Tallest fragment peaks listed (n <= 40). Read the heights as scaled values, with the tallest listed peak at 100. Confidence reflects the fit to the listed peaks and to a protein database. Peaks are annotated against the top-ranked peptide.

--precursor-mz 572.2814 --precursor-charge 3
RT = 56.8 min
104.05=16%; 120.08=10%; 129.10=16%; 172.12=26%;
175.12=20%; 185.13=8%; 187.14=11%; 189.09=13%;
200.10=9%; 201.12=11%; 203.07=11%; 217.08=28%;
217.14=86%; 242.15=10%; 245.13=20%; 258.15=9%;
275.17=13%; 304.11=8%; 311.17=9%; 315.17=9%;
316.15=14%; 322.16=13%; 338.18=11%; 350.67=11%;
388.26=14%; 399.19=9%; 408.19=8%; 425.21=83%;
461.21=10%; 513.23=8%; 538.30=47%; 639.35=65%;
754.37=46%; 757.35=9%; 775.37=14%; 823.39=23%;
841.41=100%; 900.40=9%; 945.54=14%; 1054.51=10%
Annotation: y1 at 175.12, y2 at 338.18, y3 at 425.21, y4 at 538.30, y5 at 639.35, y6 at 754.37, y7 at 841.41, y10 at 1054.51, b2 at 245.13, b4 at 461.21, b8 at 775.37, y3-NH3 at 408.19, y5-H2O++ at 311.17, y7-H2O at 823.39, b8-H2O at 757.35, a2 at 217.14, int. SE-CO at 189.09, int. IS at 201.12, int. SD at 203.07, int. SE at 217.08, int. VTG at 258.15, int. SDT at 304.11, int. VTGG at 315.17, int. SEV at 316.15, Imm-M at 104.05
Suggested sequence: MISEVTGGVSDTISYR
Chance of being right: 99%
Precursor error: -1.2 ppm
Share of listed intensity explained: 79%
Cleavages seen: 11 of 15
Stretches of unproven order: M1-I2, S3-E4, V5-T6

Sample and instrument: The biological source of the sample is Homo sapiens. Sample details: material: kidney tissue; method: LC-MS/MS, Q Exactive HF. Digestion was done with trypsin. Fragmented using HCD.